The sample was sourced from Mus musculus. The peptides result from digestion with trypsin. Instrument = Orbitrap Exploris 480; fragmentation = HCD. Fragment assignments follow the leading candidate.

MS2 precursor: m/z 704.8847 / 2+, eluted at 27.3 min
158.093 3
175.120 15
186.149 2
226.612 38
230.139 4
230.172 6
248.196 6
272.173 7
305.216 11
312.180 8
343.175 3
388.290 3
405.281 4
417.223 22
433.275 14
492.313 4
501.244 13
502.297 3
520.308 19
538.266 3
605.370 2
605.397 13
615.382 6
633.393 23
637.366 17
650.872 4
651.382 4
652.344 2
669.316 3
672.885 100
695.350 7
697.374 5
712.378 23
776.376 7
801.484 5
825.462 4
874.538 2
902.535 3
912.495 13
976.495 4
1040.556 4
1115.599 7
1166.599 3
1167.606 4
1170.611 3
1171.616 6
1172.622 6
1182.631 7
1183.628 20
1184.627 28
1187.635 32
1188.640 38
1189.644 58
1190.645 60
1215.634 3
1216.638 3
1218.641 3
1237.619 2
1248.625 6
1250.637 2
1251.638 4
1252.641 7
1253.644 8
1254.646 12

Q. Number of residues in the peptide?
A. 10 amino acid residues.

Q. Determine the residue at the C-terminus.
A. R = arginine.

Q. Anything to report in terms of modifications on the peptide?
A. Yes, a TMTpro tag on the N-terminus and oxidation on M7.

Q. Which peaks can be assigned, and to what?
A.
y1 +R 175.120
y7 776.376
y9 +SI 976.495
b1 +[+304.2071]-Q 433.275
b2 +S 520.308
b3 +I 633.393
b5 +PA 801.484
b6 +T 902.535
y1-NH3 158.093
y3-NH3 343.175
y7-CH4SO 712.378
y8-CH4SO 825.462
y9-CH4SO 912.495
b2-H2O 502.297
b3-H2O 615.382
b9-H2O 1216.638
a1 405.281
a2 492.313
a3 605.397
a6 874.538
p-CH4SO++ 672.885
intact tag 305.216

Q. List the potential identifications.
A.
1) [+304.2071]-QSIPATM[+15.9949]NAR - firm

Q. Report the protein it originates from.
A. Tenascin-R (Tnr, Q8BYI9), residues 674 to 683.

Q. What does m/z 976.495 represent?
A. That peak, m/z 976.495, is y9: the last 9 residues (SIPATMNAR), charge 1+.

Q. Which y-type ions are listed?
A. y1, y7 and y9.

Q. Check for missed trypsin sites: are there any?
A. Zero.